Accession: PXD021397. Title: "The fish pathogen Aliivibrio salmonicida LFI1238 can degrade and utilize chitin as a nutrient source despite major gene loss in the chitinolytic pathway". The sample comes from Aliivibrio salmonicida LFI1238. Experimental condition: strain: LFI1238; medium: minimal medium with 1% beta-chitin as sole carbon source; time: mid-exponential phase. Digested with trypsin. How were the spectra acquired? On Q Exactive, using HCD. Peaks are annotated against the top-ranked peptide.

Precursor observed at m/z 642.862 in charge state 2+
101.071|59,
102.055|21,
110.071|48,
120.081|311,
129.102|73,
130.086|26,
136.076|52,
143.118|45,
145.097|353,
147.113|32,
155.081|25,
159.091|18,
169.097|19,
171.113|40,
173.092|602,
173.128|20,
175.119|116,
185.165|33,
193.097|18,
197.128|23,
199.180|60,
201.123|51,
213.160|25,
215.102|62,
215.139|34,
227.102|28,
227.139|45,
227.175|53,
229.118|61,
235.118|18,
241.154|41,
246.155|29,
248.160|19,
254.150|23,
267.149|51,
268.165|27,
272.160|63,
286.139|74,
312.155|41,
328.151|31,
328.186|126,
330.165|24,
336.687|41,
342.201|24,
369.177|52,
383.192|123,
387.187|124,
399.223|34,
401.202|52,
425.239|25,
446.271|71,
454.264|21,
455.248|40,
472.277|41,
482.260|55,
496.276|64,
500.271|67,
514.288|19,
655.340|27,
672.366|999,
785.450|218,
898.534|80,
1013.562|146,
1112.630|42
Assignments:
- 672.366: y6
- 173.092: b2
- 145.097: a2
- 785.450: y7
- 1013.562: y9
- 328.186: int. VDL
- 387.187: b4
- 175.119: y1
- 898.534: y8
- 286.139: int. AVD
- 446.271: y4
- 500.271: b5
- 272.160: b3
- 215.102: int. VD
- 229.118: int. DL
- 199.180: int. LL-CO
- 482.260: b5-H2O
- 227.175: int. LL
- 369.177: b4-H2O
- 401.202: int. ETVA
- 201.123: int. TV
- 143.118: int. AV-CO
- 1112.630: y10
- 336.687: y6^2
- 312.155: int. ETV-H2O
- 472.277: a5
- 171.113: int. AV
- 399.223: int. AVDL
- 328.151: int. PET
- 246.155: y2
- 227.102: int. PE
- 655.340: y6-NH3
- 155.081: b2-H2O
- 330.165: int. ETV
- 342.201: int. DLL
- 254.150: b3-H2O
- 102.055: imm(E)
- 173.128: int. TV-CO
Potential peptides: {"TAVDLLPETVAR": 0.99}
Formula: C56H97N15O19 | Bond coverage: 8 of 11 | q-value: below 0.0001 | Order not shown by the fragments: T1-A2, P7-E8, T9-V10